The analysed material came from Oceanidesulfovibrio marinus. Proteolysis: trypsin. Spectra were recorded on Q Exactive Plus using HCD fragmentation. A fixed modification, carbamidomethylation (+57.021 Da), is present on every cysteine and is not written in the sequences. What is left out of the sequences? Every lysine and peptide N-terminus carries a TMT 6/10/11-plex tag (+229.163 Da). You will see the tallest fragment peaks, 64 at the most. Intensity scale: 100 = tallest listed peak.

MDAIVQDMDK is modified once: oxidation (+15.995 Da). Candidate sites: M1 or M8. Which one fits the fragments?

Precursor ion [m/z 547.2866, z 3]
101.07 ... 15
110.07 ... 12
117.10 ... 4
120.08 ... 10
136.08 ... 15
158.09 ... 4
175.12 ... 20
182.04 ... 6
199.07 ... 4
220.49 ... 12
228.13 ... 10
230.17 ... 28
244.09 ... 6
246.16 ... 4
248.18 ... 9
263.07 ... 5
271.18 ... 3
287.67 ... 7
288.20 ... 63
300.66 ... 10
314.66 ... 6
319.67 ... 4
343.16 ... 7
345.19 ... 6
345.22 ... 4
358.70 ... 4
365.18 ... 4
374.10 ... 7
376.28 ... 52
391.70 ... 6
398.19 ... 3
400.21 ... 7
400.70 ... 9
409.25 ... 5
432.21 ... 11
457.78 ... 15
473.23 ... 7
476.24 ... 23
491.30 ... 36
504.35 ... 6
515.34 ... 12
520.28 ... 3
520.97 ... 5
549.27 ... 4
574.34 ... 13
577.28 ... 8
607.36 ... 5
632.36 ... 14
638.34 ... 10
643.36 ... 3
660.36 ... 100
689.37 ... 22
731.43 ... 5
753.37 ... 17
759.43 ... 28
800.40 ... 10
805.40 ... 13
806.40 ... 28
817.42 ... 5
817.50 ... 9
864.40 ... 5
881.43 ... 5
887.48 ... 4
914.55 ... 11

ion(s): b2+ at 476.24, b4+ at 660.36 and b5+ at 759.43 | fits: M8 | does not fit: M1. MDAIVQDM[Oxidation]DK, modified at M8.

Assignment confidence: firm
Identified fragments:
101.07  imm. Q
230.17  whole tag
246.16  y2++
287.67  y3-CH4SO++
319.67  y3++
343.16  int. VQD
376.28  y1+
432.21  y5-H2O++
476.24  b2+
491.30  y2+
574.34  y3-CH4SO+
632.36  a4+
638.34  y3+
660.36  b4+
689.37  y4-CH4SO+
731.43  a5+
753.37  y4+
759.43  b5+
817.42  y5-CH4SO+
864.40  y5-NH3+
881.43  y5+
887.48  b6+